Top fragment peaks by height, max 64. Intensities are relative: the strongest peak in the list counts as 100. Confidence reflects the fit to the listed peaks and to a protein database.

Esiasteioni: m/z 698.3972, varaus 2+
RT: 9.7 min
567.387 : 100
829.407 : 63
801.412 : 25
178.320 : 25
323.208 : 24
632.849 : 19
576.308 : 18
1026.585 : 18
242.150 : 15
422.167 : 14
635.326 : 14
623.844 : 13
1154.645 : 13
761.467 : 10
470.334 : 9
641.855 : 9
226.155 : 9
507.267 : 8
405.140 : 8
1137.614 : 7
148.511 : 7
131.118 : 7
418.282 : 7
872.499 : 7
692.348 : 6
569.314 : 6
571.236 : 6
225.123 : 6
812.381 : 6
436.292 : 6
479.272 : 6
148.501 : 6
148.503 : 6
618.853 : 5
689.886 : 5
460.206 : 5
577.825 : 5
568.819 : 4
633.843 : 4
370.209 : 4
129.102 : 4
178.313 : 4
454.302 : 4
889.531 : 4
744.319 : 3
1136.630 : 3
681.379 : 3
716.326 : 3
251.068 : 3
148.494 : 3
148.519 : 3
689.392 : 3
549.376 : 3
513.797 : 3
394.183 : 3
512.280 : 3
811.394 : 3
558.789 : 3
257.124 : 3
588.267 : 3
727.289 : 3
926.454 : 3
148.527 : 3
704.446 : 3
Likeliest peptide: LQQHQGHPPKLL - firm, 99%
Chemical formula: C63H102N20O16 | Theoretical neutral mass: 1394.7783 Da | Precursor mass error: +1.1 ppm | Share of listed intensity explained: 75% | Bonds covered: 10 of 11
Marked peaks: 225.123 -> b2-17, 226.155 -> internal-PK, 242.150 -> b2, 257.124 -> internal-QQ, 323.208 -> internal-PPK, 370.209 -> b3, 394.183 -> internal-QQH, 436.292 -> internal-PPKL, 460.206 -> internal-HQGH, 470.334 -> y4, 479.272 -> a4, 507.267 -> b4, 513.797 -> y9(2+), 567.387 -> y5, 569.314 -> y10-17(2+), 576.308 -> b10(2+), 577.825 -> y10(2+), 623.844 -> b11-18(2+), 632.849 -> b11(2+), 635.326 -> b5, 641.855 -> y11(2+), 689.392 -> precursor-18(2+), 689.886 -> precursor-17(2+), 692.348 -> b6, 704.446 -> y6, 761.467 -> y7, 801.412 -> a7, 811.394 -> b7-18, 812.381 -> b7-17, 829.407 -> b7, 872.499 -> y8-17, 889.531 -> y8, 926.454 -> b8, 1026.585 -> y9, 1137.614 -> y10-17, 1154.645 -> y10

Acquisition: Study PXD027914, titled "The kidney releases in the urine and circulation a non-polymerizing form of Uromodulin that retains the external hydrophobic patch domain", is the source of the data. The analysed material came from Homo sapiens. Recorded for this sample: method: Orbitrap Fusion Lumos, chymotrypsin digest, EThcD. Digestion of the proteins employed chymotrypsin. Fragmentation mode: HCD.